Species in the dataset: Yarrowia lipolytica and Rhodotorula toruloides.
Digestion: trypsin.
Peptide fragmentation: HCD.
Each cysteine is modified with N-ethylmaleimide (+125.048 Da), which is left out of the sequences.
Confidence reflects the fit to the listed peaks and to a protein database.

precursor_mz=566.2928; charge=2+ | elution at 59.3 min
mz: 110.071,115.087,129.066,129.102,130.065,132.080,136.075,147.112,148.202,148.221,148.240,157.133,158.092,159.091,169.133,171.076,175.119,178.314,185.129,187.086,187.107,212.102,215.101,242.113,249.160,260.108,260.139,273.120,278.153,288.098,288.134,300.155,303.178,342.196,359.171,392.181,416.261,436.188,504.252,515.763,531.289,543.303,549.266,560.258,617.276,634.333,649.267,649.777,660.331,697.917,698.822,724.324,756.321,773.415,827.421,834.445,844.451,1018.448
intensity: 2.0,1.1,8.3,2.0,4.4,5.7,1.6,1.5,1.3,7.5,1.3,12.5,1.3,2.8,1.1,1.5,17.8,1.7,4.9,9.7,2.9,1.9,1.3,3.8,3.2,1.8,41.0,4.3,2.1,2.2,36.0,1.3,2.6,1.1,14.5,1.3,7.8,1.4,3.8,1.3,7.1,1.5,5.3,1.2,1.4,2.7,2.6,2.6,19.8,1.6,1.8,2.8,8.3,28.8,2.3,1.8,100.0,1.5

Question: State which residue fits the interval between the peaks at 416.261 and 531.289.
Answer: The gap equals 115.028 and corresponds to aspartate (D), which has a residue mass of 115.027.

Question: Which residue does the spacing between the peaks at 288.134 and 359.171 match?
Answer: The distance between the peaks is 71.037, which fits the residue mass of alanine (A), 71.037.

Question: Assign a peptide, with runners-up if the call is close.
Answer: TWALEDLQR (99%)

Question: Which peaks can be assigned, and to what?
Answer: internal AL-CO at 157.133 | y1-NH3 at 158.092 | immonium W at 159.091 | y1 at 175.119 | internal AL at 185.129 | a2 at 260.139 | b2 at 288.134 | y2 at 303.178 | b3 at 359.171 | y3 at 416.261 | y4 at 531.289 | y5 at 660.331 | y6 at 773.415 | y7-NH3 at 827.421 | y7 at 844.451

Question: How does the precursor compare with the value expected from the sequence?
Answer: Taking 566.2933 as the calculated m/z, the error equals -0.9 ppm.